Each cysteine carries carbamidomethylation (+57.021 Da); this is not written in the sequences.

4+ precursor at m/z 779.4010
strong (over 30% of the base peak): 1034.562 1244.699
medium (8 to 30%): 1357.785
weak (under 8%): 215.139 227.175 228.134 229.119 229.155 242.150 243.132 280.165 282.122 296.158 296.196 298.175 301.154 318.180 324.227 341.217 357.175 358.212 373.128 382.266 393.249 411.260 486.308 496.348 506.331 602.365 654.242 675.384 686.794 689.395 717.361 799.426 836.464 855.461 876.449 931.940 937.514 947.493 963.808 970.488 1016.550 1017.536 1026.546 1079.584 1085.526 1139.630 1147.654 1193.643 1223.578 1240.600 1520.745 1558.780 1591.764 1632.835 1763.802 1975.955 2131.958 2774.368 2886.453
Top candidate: NIILEEGKEILVGDVGQTVDDPYTTFVK plus a sodium ion in place of a proton (+21.982 Da), site not determined (about even, 40%)
Precursor neutral mass: 3113.575 Da
Annotation: {"228.13": "b_2", "229.16": "y_2-NH3", "298.18": "y_5^2", "341.22": "b_3", "393.25": "y_3", "855.46": "y_7", "931.94": "y_17^2", "970.49": "y_8", "1026.55": "b_9", "1139.63": "b_10", "1763.80": "y_16", "1975.96": "y_18", "2774.37": "y_25"}

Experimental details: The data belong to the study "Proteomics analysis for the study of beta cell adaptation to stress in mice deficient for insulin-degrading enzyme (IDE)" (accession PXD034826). The analysed material came from Mus musculus. Sample details: strain: NOD; material: pancreatic islets. The peptides result from digestion with trypsin. Instrument of acquisition: timsTOF. The software merged each recognised isotope cluster into one peak at charge 1.